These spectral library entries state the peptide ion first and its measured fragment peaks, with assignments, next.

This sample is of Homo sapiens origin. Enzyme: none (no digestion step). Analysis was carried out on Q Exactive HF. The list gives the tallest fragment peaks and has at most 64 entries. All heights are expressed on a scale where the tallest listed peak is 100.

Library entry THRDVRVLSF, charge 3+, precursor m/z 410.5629
m_z 86.097; ab 43; ann immonium L/I
m_z 91.055; ab 3
m_z 101.071; ab 4
m_z 102.055; ab 3
m_z 102.092; ab 4
m_z 104.053; ab 5
m_z 104.752; ab 2
m_z 107.050; ab 4
m_z 110.071; ab 17; ann immonium H
m_z 112.087; ab 5; ann immonium R-NH3
m_z 114.103; ab 3
m_z 120.081; ab 100; ann immonium F
m_z 123.117; ab 8
m_z 129.102; ab 24
m_z 130.086; ab 2
m_z 131.129; ab 8
m_z 136.076; ab 17
m_z 143.118; ab 6
m_z 149.058; ab 3
m_z 166.086; ab 38; ann y1
m_z 186.176; ab 3
m_z 195.088; ab 3
m_z 202.108; ab 7
m_z 207.112; ab 3
m_z 235.107; ab 5; ann y2-H2O
m_z 239.113; ab 4; ann b2
m_z 244.212; ab 19
m_z 253.118; ab 9; ann y2
m_z 288.502; ab 3
m_z 317.196; ab 5
m_z 383.208; ab 25; ann b6++
m_z 401.220; ab 6
m_z 418.745; ab 7
m_z 424.228; ab 6; ann b7-NH3++
m_z 432.249; ab 7
m_z 432.748; ab 8
m_z 453.447; ab 3
m_z 466.771; ab 3
m_z 467.276; ab 4
m_z 468.777; ab 3
m_z 475.288; ab 11
m_z 489.284; ab 10; ann b8++
m_z 491.280; ab 2
m_z 496.284; ab 3; ann y8++
m_z 509.801; ab 5
m_z 510.239; ab 9; ann b4
m_z 518.802; ab 14
m_z 523.794; ab 9; ann b9-H2O++
m_z 527.363; ab 3
m_z 532.798; ab 5; ann b9++
m_z 564.817; ab 7; ann y9++
m_z 576.156; ab 6
m_z 583.753; ab 4
m_z 1189.812; ab 3
How sure: confident, 99%